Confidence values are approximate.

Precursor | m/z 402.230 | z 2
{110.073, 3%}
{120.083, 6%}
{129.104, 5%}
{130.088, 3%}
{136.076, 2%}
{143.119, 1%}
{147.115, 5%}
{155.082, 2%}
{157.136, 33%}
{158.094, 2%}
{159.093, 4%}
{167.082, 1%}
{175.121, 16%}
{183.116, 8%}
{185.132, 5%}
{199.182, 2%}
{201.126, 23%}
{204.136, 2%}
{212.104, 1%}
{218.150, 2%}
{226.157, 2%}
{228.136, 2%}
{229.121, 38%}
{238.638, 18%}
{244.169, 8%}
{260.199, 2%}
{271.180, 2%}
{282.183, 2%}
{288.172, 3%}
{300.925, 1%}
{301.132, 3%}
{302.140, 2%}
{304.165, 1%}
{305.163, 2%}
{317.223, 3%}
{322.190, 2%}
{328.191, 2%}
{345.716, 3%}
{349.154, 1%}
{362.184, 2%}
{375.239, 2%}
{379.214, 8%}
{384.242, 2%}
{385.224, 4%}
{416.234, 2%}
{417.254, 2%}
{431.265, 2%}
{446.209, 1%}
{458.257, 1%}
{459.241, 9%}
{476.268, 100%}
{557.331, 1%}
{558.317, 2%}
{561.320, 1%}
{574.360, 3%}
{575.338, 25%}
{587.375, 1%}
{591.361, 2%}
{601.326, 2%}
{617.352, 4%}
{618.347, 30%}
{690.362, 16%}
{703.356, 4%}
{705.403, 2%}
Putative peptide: VEVPFGR
Certainty: 75%
Precursor neutral mass: 802.445 Da
Fragment matches: 120.083 (imm(F)); 158.094 (y1-17); 175.121 (y1); 201.126 (a2); 229.121 (b2); 238.638 (y4^2); 288.172 (y5^2); 328.191 (b3); 362.184 (y3-17); 379.214 (y3); 458.257 (y4-18); 459.241 (y4-17); 476.268 (y4); 558.317 (y5-17); 575.338 (y5)

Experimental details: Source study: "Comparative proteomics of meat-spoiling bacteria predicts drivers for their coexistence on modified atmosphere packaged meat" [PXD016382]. Protease used: trypsin. Data were collected with HCD fragmentation on Q Exactive HF-X.